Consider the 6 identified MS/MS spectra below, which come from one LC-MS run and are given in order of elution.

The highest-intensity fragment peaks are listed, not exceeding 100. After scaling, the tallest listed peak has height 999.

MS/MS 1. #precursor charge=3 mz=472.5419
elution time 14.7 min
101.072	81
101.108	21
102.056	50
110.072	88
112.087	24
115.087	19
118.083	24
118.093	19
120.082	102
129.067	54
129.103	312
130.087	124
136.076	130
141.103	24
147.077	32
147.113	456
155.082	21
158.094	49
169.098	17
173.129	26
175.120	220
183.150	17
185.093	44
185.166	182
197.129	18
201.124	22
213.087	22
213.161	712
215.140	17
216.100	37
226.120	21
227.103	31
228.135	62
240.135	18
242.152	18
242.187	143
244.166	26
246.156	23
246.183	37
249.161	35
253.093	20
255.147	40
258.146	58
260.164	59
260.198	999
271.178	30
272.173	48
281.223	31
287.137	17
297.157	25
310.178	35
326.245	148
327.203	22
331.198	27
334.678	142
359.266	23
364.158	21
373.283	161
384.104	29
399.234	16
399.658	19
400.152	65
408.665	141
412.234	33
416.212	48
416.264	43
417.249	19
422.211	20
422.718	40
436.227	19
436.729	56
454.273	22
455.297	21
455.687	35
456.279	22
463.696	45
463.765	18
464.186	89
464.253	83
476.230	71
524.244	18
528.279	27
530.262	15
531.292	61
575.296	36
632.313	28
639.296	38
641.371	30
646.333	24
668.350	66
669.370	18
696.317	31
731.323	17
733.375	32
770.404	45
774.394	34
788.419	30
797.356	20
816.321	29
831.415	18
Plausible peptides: {"GASQAGM[+15.9949]TGYGM[+15.9949]PR": "90%"}
Peak identities: 101.07: a2; 112.09: immonium R-NH3; 129.07: b2; 136.08: immonium Y; 158.09: y1-NH3; 175.12: y1; 216.10: b3; 255.15: y2-NH3; 272.17: y2; 412.23: y4-CH4SO; 463.70: y8-H2O^2+; 464.19: y8-NH3^2+; 476.23: y4; 575.30: y5-CH4SO; 639.30: y5; 696.32: y6

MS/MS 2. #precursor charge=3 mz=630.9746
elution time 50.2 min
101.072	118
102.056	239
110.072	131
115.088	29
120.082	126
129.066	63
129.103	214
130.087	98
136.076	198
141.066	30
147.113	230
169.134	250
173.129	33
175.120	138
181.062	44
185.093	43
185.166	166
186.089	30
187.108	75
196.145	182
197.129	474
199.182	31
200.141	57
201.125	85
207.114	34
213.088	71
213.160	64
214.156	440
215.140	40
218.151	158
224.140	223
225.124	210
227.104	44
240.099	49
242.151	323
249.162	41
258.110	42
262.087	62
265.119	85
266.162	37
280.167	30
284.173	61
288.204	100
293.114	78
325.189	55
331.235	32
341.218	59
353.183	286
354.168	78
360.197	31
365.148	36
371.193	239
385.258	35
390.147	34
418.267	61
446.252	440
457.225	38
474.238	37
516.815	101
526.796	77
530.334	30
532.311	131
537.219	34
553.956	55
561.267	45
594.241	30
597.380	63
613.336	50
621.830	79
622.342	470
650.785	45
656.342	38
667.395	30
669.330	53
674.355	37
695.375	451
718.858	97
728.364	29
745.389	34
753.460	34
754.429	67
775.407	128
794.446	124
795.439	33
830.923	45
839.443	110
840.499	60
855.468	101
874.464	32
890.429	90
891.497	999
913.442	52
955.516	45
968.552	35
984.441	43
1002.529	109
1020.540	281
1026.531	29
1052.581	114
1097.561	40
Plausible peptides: {"NM[+15.9949]QFSNTPDSGVSLLHK": "90%"}
Peak identities: 101.07: immonium Q; 110.07: immonium H; 120.08: immonium F; 129.10: y1-H2O; 130.09: y1-NH3; 147.11: y1; 262.09: b2; 266.16: y2-H2O; 284.17: y2; 390.15: b3; 526.80: y10^2+; 537.22: b4; 597.38: y5; 669.33: y13-NH3^2+; 753.46: y7; 840.50: y8; 955.52: y9; 1052.58: y10
Looks chimeric with: EYLTSHLEIR, charge 2, m/z 630.83; its peaks: 175.12: y1; 288.20: y2; 293.11: b2; 530.33: y4; 667.40: y5; 754.43: y6; 855.47: y7; 968.55: y8

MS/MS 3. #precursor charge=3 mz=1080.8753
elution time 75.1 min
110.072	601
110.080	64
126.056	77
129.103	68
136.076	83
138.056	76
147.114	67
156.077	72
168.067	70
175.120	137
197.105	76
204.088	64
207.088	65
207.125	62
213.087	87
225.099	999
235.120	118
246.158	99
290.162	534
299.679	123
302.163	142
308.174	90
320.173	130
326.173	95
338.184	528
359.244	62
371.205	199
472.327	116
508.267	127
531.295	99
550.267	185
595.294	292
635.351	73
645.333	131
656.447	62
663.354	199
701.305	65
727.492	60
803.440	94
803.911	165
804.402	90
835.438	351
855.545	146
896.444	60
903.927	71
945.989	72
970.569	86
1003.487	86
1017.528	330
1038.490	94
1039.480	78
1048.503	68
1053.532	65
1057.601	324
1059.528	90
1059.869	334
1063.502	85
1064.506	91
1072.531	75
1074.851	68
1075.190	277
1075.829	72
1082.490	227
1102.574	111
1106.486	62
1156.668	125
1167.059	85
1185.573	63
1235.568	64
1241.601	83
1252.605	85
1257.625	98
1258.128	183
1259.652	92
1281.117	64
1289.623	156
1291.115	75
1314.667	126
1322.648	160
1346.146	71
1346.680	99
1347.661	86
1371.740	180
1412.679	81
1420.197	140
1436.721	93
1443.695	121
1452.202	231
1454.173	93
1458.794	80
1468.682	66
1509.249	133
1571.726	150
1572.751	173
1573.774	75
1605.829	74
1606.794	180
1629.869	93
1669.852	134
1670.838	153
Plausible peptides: {"HSLPDLPYDYGALEPHINAQIM[+15.9949]QLHHSK": "90%"}
Peak identities: 110.07: immonium H; 129.10: y1-H2O; 136.08: immonium Y; 147.11: y1; 197.11: a2; 207.09: b2-H2O; 225.10: b2; 320.17: b3-H2O; 326.17: int LPD; 338.18: b3; 371.21: y3; 508.27: y4; 550.27: b5; 635.35: a6; 645.33: b6-H2O; 663.35: b6; 803.44: y14-CH4SO^2+; 835.44: y14^2+; 896.44: y7; 1038.49: b9; 1074.85: precursor-H2O^3+; 1075.19: precursor-NH3^3+; 1257.63: y22-CH4SO^2+; 1258.13: y22-CH4SO^2+ M+1; 1281.12: y22-NH3^2+; 1289.62: y22^2+; 1322.65: y11; 1346.15: y23^2+; 1443.70: y25-NH3^2+; 1452.20: y25^2+; 1571.73: b14; 1669.85: y14

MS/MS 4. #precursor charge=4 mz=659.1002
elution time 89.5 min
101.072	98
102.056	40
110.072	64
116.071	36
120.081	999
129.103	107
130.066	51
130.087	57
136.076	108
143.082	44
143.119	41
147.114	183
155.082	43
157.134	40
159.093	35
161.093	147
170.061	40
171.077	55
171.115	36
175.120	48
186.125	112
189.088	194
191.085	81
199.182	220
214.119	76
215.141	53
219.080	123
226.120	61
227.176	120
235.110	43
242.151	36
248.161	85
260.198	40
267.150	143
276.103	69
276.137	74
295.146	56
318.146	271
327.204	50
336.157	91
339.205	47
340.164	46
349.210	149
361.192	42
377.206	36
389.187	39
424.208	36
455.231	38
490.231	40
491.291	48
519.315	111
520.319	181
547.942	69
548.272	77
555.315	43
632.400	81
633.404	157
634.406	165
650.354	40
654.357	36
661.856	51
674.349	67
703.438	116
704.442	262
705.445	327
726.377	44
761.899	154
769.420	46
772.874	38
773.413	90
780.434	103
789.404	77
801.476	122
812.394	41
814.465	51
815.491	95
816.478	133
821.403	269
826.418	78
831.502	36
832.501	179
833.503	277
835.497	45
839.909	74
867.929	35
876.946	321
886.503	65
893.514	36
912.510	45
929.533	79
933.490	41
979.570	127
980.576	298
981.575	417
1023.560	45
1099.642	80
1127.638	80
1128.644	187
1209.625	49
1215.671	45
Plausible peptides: {"NVLLDPQLVPGGGASEM[+15.9949]AVAHALTEK": "90%"}
Peak identities: 101.07: immonium Q; 102.06: immonium E; 110.07: immonium H; 129.10: y1-H2O; 130.07: y2-NH3^2+; 130.09: y1-NH3; 147.11: y1; 186.13: a2; 214.12: b2; 327.20: b3; 377.21: y3; 547.94: y17^3+; 548.27: y17^3+ M+1; 555.32: b5; 769.42: y7; 772.87: y16^2+; 780.43: b7; 789.40: y17-CH4SO^2+; 812.39: y17-H2O^2+; 821.40: y17^2+; 893.51: b8; 1128.64: b11-H2O

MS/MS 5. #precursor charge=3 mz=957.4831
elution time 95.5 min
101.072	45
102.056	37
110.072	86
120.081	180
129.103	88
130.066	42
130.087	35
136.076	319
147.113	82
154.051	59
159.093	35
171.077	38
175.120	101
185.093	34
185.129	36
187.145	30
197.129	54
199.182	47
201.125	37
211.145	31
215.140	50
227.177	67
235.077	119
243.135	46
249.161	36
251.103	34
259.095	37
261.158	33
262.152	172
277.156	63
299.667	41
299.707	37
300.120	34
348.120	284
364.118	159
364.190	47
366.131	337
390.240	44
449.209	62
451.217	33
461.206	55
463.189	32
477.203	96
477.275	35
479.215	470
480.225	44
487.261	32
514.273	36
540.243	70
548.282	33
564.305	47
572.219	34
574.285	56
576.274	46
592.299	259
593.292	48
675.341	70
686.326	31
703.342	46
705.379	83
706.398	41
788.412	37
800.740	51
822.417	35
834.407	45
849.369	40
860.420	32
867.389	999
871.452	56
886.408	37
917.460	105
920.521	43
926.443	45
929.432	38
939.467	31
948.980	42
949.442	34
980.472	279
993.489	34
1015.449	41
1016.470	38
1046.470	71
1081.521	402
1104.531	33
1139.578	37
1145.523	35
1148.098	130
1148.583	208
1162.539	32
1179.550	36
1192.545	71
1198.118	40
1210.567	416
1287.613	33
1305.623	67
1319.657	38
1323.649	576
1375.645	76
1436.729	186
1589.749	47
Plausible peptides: {"SM[+15.9949]EIVPIGTTHVTLPVFGDHFEWNK": "90%"}
Peak identities: 102.06: immonium E; 110.07: immonium H; 120.08: immonium F; 129.10: y1-H2O; 130.09: y1-NH3; 147.11: y1; 159.09: immonium W; 171.08: b2-CH4SO; 235.08: b2; 261.16: y2; 300.12: b3-CH4SO; 364.12: b3; 449.21: a4; 477.20: b4; 479.22: y7-H2O^2+; 576.27: b5; 860.42: y6; 1139.58: y20-NH3^2+; 1148.10: b21^2+; 1305.62: b23^2+; 1375.65: y11; 1589.75: y13
Looks chimeric with: DSYLILETLPTEYDSR, charge 2, m/z 957.98; its peaks: 175.12: y1; 262.15: y2; 366.13: b3; 540.24: y4; 592.30: b5; 867.39: y7; 980.47: y8; 1081.52: y9; 1210.57: y10; 1323.65: y11; 1436.73: y12

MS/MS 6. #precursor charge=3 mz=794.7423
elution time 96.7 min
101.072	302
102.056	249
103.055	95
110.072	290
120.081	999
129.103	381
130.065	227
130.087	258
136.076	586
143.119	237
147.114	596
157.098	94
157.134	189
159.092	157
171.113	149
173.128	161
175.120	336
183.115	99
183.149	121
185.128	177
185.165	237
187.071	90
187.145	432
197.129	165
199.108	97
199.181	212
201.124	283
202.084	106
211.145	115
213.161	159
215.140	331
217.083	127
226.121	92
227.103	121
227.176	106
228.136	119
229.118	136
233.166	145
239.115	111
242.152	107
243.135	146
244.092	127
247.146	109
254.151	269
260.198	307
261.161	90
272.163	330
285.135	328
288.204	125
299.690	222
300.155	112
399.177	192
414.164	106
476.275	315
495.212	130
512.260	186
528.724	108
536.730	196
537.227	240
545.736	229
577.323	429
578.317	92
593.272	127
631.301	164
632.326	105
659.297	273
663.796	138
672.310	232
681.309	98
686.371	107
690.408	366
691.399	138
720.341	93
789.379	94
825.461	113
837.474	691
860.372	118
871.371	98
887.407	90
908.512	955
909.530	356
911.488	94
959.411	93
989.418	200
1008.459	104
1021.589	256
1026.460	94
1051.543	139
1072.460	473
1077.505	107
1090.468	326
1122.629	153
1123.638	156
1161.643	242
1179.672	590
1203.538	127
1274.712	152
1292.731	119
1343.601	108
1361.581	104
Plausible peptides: {"FHNIM[+15.9949]SNETIGTLAFLTSEIK": "99%"}
Peak identities: 102.06: immonium E; 110.07: immonium H; 120.08: immonium F; 129.10: y1-H2O; 130.09: y1-NH3; 143.12: int IG-CO; 147.11: y1; 157.13: int LA-CO; 171.11: int IG; 185.13: int LA; 187.15: int TI-CO; 197.13: int TI-H2O; 202.08: int SN; 215.14: int TI; 217.08: int SE; 228.14: int NI; 233.17: int FL-CO; 243.14: int EI; 244.09: int NE; 254.15: int TIG-H2O; 260.20: y2; 261.16: int FL; 272.16: int TIG; 285.14: b2; 399.18: b3; 476.28: y4; 495.21: b8^2+; 512.26: b4; 536.73: b9-H2O^2+; 537.23: b9-NH3^2+; 545.74: b9^2+; 577.32: y5; 593.27: b10-H2O^2+; 631.30: a5; 659.30: b5; 672.31: b12-H2O^2+; 681.31: b12^2+; 690.41: y6; 837.47: y7; 860.37: b7; 908.51: y8; 989.42: b8; 1021.59: y9; 1026.46: b9-CH4SO; 1072.46: b9-H2O; 1090.47: b9; 1122.63: y10; 1123.64: y10 M+1; 1161.64: y11-H2O; 1179.67: y11; 1203.54: b10; 1274.71: y12-H2O; 1292.73: y12; 1343.60: b12-H2O

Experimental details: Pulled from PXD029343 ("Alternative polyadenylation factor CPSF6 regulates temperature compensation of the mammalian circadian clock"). The sample under study is from Homo sapiens. Sample conditions: strain: U-2 OS; material: cells. Peptides were generated by digestion with trypsin. The instrument was Q Exactive HF, and the fragmentation method was HCD.